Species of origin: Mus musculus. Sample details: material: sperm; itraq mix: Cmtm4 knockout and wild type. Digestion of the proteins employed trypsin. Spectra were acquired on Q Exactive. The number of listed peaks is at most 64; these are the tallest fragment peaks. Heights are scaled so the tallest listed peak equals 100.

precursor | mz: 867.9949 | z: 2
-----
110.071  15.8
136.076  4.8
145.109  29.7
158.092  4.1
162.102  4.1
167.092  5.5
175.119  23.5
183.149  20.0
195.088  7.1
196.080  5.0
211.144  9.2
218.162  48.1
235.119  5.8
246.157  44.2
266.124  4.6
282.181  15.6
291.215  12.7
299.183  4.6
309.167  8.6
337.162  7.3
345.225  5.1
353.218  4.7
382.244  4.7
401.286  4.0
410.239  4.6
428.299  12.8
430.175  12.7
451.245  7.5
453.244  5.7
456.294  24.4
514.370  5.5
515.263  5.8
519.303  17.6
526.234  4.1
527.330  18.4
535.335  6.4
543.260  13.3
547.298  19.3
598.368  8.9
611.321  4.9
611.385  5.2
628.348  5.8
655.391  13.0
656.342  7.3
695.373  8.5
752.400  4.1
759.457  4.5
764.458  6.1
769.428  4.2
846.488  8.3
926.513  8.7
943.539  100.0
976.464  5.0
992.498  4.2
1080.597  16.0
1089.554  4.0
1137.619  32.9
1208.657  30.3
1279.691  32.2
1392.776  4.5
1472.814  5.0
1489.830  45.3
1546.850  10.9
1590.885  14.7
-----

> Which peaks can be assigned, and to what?
- 110.071: immonium H
- 145.109: cleaved tag
- 158.092: y1-NH3
- 167.092: int GH-CO
- 175.119: y1
- 183.149: int PI-CO
- 195.088: int GH
- 211.144: int PI
- 218.162: a1
- 235.119: int HP
- 246.157: b1
- 266.124: int AGH
- 282.181: int PIA
- 337.162: int AAGH
- 353.218: int PIAA
- 401.286: y3
- 410.239: int PIAAG
- 428.299: a3
- 430.175: int PSMN
- 456.294: b3
- 514.370: y4
- 527.330: b4
- 543.260: int PSMNL
- 547.298: int PIAAGH
- 598.368: b5
- 611.385: y5-NH3
- 655.391: b6
- 656.342: int PSMNLL
- 759.457: y6
- 846.488: y7
- 926.513: y8-NH3
- 943.539: y8
- 1080.597: y9
- 1089.554: b10-H2O
- 1137.619: y10
- 1208.657: y11
- 1279.691: y12
- 1392.776: y13
- 1472.814: y14-NH3
- 1489.830: y14

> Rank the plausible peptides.
#1 [iTRAQ4plex]-TPIAAGHPSMNLLLR | 99%

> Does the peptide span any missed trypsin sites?
No site was missed.

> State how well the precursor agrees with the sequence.
The calculated m/z equals 867.9939; accordingly, the error equals +1.2 ppm.

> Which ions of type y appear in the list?
y1, y3, y4, y6, y7, y8, y9, y10, y11, y12, y13 and y14.